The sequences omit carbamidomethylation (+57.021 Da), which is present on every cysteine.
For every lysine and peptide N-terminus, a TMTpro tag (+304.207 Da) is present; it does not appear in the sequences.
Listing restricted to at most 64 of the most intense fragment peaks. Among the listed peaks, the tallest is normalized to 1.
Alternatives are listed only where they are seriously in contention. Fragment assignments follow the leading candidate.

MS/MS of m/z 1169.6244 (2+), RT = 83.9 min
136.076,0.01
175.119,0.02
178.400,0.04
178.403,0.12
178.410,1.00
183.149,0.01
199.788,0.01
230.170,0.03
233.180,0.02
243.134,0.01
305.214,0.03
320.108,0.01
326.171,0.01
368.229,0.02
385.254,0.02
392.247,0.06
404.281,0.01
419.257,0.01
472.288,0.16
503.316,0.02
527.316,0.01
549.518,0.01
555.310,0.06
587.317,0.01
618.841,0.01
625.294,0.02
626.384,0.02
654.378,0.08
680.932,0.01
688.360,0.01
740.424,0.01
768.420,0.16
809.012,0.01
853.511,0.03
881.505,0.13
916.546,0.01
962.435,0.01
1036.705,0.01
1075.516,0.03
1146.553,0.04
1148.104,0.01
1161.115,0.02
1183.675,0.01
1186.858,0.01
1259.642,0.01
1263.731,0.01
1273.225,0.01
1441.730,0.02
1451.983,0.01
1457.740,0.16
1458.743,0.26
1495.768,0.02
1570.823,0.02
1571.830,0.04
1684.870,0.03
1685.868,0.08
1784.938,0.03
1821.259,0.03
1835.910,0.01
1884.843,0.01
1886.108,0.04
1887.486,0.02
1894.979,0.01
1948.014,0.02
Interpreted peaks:
y1 +R	175.119
y3 +PL	385.254
y4 +S	472.288
y5 +D	587.317
y6 +T	688.360
y8 +CN	962.435
y9 +L	1075.516
y10 +A	1146.553
y11 +I	1259.642
y13 +PT	1457.740
y14 +L	1570.823
y15 +N	1684.870
b1 +S	392.247
b2 +Y	555.310
b3 +V	654.378
b4 +N	768.420
b5 +L	881.505
b9	1263.731
y3-NH3	368.229
a2	527.316
a3	626.384
a4	740.424
a5	853.511
precursor-NH3²⁺	1161.115
Imm-Y	136.076
intact tag	305.214
y13 13C	1458.743
Likeliest peptide: SYVNLPTIALCNTDSPLR - near certain
Modified residues: only the fixed ones
Chemical formula: C96[13C]7H169N25[15N]2O32S
Calculated mass: 2337.2323 Da
Error: +0.8 ppm
Backbone bonds with an ion: 14 of 17
Peptide ends: one end was not made by the enzyme

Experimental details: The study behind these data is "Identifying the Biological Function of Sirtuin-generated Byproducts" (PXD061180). Sample source (organism): Homo sapiens. Conditions of this sample: strain: HCT116; material: cell lysate; extract: soluble fraction after 48-58 °C heat gradient; multiplexed treatments: water control, O-acetyl-ADP-ribose, ADP-ribose, nicotinamide, NAD, AMP (1 mM each). Proteolysis: trypsin. Instrument: Orbitrap Fusion Lumos, HCD.